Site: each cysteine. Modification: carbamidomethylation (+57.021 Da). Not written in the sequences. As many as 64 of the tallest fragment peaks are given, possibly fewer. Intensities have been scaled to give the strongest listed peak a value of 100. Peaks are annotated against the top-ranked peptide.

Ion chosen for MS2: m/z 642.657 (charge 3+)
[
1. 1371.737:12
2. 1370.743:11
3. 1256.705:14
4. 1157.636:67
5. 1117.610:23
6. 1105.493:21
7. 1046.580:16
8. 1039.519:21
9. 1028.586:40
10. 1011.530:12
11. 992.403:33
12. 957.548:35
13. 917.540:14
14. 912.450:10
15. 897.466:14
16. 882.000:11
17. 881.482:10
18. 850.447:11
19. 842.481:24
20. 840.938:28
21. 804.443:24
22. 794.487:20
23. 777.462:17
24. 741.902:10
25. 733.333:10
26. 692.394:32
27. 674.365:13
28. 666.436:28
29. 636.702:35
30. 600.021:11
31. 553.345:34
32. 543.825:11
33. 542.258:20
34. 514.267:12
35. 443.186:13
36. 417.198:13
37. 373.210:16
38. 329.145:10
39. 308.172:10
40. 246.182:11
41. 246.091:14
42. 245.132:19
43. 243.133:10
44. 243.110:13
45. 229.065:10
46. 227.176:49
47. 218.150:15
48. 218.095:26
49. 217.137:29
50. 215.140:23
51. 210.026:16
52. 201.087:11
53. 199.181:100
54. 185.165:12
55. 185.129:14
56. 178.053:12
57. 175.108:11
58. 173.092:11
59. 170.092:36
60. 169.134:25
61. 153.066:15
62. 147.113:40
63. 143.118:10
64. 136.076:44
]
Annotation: {"147.113": "y1 +K", "373.210": "y3 +PE", "804.443": "y7", "917.540": "y8 +I", "1046.580": "y9 +E", "1117.610": "y10 +A", "840.938": "y15++", "246.091": "b2 +NM", "897.466": "y16-H2O++", "229.065": "b2-NH3", "992.403": "b9-NH3", "1105.493": "b10-NH3", "218.095": "a2", "417.198": "int TSLD"}
First choice: NMTSLDFAEITKTTPEK
Reliability: fairly confident
Modifications: none
Elemental formula: C83H136N20O30S
Explained intensity: 22%
Backbone bonds with an ion: 7 of 16
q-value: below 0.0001
Protein match: Large ribosomal subunit protein uL2 (rplB, P60431)
Residues: 15-31
Protein's organism: Staphylococcus aureus
Measured neutral mass: 1924.949 Da
Order taken from the database: N1-M2, T3-F7, T11-T14, P15-E16
Apparently also in the isolation window: ILAEQNVEAYQIGHIVK, charge 3, m/z 642.36; its peaks: b2 227.176, y2 246.182, y5 553.345, y7 794.487, y8 957.548, y9 1028.586, y10 1157.636, y11 1256.705, y12 1370.743

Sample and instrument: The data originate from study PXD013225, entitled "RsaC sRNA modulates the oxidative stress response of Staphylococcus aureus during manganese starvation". Sample from Staphylococcus aureus. Sample conditions: material: cytoplasmic proteins; method: label-free nanoLC-MS/MS. The digestion used trypsin.